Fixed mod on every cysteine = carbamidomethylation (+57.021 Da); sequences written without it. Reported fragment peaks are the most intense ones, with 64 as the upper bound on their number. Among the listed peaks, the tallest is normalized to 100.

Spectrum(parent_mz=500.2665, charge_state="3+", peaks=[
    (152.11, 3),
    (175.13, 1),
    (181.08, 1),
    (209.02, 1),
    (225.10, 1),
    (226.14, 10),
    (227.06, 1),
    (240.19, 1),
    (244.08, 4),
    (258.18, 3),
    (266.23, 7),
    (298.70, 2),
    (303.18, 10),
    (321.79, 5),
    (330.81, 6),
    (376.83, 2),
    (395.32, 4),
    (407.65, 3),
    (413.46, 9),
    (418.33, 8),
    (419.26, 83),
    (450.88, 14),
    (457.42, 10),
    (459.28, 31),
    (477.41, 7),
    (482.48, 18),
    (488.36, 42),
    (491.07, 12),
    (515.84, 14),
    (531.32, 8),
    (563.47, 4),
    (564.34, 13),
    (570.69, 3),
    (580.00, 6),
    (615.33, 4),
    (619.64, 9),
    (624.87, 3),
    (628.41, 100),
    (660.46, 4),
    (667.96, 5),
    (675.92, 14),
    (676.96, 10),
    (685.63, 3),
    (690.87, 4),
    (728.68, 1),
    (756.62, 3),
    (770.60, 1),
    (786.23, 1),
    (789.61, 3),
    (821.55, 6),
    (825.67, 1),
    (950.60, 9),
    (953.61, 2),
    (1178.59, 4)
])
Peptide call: ENPQIKEEIDRK (0.99)
Modified residues: none | Formula: C63H107N19O23 | Theoretical neutral mass: 1497.7787 Da | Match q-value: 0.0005 | Species: Staphylococcus aureus
Annotated peaks:
152.11	y(2)^2+
226.14	b(2)-H2O
244.08	b(2)
266.23	y(4)^2+
303.18	y(2)
330.81	y(5)^2+
395.32	y(6)^2+
413.46	y(10)-H2O^3+
418.33	y(3)
419.26	y(10)^3+
457.42	y(11)^3+
459.28	y(7)^2+
515.84	y(8)^2+
531.32	y(4)
564.34	b(5)-H2O
580.00	y(9)^2+
619.64	y(10)-H2O^2+ or y(10)-NH3^2+
628.41	y(10)^2+
660.46	y(5)
667.96	b(11)-H2O^2+
685.63	y(11)^2+
1178.59	b(10)-H2O

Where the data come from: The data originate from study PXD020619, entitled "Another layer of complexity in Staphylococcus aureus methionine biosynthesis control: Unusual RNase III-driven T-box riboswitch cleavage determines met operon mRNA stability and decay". Material from Staphylococcus aureus subsp. aureus str. Newman was analysed. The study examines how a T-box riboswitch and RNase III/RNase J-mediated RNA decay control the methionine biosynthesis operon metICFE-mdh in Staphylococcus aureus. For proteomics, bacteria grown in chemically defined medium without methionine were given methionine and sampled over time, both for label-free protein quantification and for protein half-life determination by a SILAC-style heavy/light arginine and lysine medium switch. Proteins were subjected to digestion with trypsin. Low-resolution MS/MS; allow 0.5 m/z on fragment masses.